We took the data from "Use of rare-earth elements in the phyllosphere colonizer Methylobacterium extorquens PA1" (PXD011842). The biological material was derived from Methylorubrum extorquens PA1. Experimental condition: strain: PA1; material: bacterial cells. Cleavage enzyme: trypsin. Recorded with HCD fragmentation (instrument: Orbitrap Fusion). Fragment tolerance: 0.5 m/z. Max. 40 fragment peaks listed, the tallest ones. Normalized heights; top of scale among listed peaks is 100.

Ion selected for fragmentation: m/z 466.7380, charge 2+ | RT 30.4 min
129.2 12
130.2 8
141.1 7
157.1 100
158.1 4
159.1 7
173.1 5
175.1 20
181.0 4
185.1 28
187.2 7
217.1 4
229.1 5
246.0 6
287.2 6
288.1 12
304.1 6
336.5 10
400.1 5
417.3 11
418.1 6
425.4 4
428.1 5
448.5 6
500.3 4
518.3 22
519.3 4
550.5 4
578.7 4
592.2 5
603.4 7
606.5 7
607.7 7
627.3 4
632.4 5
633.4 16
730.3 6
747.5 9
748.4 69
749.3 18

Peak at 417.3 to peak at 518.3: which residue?
The residue mass of threonine (T) is 101.0, which matches the gap of 101.0.

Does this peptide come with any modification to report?
No, nothing to report.

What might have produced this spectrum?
{"ALDDTIER": "firm, 99%"}

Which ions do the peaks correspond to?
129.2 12 none
130.2 8 none
141.1 7 none
157.1 100 a2
158.1 4 none
159.1 7 none
173.1 5 none
175.1 20 y1
181.0 4 none
185.1 28 b2
187.2 7 none
217.1 4 none
229.1 5 none
246.0 6 none
287.2 6 y2-17
288.1 12 none
304.1 6 y2
336.5 10 none
400.1 5 none
417.3 11 y3
418.1 6 none
425.4 4 none
428.1 5 none
448.5 6 none
500.3 4 y4-18
518.3 22 y4
519.3 4 y4 13C
550.5 4 none
578.7 4 none
592.2 5 none
603.4 7 none
606.5 7 none
607.7 7 none
627.3 4 none
632.4 5 none
633.4 16 y5
730.3 6 none
747.5 9 none
748.4 69 y6
749.3 18 y6 13C

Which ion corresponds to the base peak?
m/z 157.1 is identified as a2, representing the first 2 residues (AL), charge 1+, minus CO.